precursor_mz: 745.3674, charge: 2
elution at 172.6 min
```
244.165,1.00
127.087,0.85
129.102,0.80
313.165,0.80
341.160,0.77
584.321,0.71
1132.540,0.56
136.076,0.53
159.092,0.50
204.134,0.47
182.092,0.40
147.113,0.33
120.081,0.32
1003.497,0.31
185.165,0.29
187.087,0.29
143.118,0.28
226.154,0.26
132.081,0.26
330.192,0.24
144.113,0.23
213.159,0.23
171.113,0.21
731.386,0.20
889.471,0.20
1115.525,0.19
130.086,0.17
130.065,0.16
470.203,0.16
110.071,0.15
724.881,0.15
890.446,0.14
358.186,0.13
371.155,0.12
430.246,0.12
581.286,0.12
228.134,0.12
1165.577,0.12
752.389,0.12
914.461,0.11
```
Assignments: immonium F at 120.081, y1-H2O at 129.102, y1-NH3 at 130.086, a1 at 144.113, y1 at 147.113, immonium W at 159.092, y2-H2O at 226.154, y2 at 244.165, a2 at 330.192, b2-NH3 at 341.160, b2 at 358.186, y3 at 430.246, b3-NH3 at 470.203, y5 at 584.321, y6 at 731.386, y9 at 1003.497, y10 at 1132.540
Candidate sequences:
- (+43.01)-KWENGTFPGWPK (0.98)
PTMs: carbamylation on the N-terminus
Formula: C71H96N18O18
Theoretical neutral mass: 1488.7150 Da
Precursor mass error: +3.5 ppm
Matched intensity: 52%
Bond coverage: 7 of 11
Residues the ladder does not order: K1-W2, N4-T6, P8-G9

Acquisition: Sample: Homo sapiens. Sample details: strain: LoVo. Digested with trypsin. Fragmented by HCD.